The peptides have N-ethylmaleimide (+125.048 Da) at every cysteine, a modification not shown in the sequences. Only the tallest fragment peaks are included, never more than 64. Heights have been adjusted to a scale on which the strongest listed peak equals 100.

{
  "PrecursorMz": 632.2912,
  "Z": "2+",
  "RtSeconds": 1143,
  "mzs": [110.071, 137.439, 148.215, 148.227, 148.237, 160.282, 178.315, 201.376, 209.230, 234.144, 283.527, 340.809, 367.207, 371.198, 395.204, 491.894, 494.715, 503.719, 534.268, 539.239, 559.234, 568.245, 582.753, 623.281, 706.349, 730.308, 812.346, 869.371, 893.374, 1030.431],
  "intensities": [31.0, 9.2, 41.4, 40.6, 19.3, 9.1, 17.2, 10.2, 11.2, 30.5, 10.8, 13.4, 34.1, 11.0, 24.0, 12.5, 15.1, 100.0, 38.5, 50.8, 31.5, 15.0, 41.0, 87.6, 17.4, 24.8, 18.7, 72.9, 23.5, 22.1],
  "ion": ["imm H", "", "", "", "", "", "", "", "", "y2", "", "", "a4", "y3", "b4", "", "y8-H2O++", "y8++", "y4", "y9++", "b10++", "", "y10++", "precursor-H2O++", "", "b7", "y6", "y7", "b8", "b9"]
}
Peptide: VSAHGYDYHSK (0.99)
PTMs: none
Molecular formula: C56H78N16O18
Precursor mass error: -0.1 ppm
Intensity explained: 74%
Cleavages seen: 9 of 10
Neutral mass: 1262.568 Da

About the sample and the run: Organisms in this study: Yarrowia lipolytica and Rhodotorula toruloides. Conditions of this sample: strain: IFO0880; material: cells; method: label-free data-dependent acquisition, Orbitrap Fusion Lumos. Proteins were cut into peptides with trypsin. Tandem mass spectra were obtained by HCD.